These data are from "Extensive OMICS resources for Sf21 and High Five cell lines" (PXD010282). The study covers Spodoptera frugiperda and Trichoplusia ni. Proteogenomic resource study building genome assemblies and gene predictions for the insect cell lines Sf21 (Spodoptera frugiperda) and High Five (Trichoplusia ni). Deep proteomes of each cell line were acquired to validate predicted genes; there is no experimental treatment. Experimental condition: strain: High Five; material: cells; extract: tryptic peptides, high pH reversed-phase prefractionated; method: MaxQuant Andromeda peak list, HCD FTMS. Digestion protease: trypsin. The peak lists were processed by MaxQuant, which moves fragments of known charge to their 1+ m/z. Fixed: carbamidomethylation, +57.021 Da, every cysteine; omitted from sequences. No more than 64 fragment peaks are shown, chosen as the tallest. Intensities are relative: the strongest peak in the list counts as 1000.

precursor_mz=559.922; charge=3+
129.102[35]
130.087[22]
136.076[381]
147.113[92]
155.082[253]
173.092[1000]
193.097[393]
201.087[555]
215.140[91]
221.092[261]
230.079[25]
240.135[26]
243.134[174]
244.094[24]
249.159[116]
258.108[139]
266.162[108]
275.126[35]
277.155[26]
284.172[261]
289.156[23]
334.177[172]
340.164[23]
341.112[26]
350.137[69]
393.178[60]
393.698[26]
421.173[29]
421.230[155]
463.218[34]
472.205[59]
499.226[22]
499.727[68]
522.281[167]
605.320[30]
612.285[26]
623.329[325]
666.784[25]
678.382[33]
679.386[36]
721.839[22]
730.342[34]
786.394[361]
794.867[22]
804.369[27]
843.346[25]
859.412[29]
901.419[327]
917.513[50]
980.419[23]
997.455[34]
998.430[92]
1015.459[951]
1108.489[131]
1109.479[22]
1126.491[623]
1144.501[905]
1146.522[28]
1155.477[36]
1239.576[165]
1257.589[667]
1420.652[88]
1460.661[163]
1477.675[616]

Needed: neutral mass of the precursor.
M = (m/z − 1.00728) × 3 = 1676.744 Da.

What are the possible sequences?
AEGYLENDYTTHHK [99%]

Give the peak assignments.
129.102: y1-H2O
130.087: y1-NH3
136.076: immonium Y
147.113: y1
173.092: a2
193.097: int GY-CO
201.087: b2
215.140: int LE-CO
221.092: int GY
230.079: int ND
243.134: int LE
244.094: int EN
249.159: int YL-CO
258.108: b3
266.162: y2-H2O
275.126: int HH
277.155: int YL
284.172: y2
334.177: int GYL
340.164: int TTH
350.137: int EGY
393.178: a4
393.698: y6^2
421.173: b4
421.230: y3
463.218: int EGYL
472.205: int LEND
499.226: y8-H2O^2
499.727: y8-NH3^2
522.281: y4
605.320: y5-H2O
623.329: y5
730.342: y12-H2O^2
786.394: y6
901.419: y7
997.455: y8-H2O
998.430: y8-NH3
1015.459: y8
1126.491: y9-H2O
1144.501: y9
1239.576: y10-H2O
1257.589: y10
1420.652: y11
1460.661: y12-NH3
1477.675: y12

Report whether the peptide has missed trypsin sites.
No, none.

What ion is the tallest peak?
At m/z 173.092 the ion is a2, which denotes the first 2 residues (AE), charge 1+, minus CO.

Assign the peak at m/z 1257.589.
m/z 1257.589 = y10; the last 10 residues (LENDYTTHHK), charge 1+.

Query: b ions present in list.
b2, b3 and b4.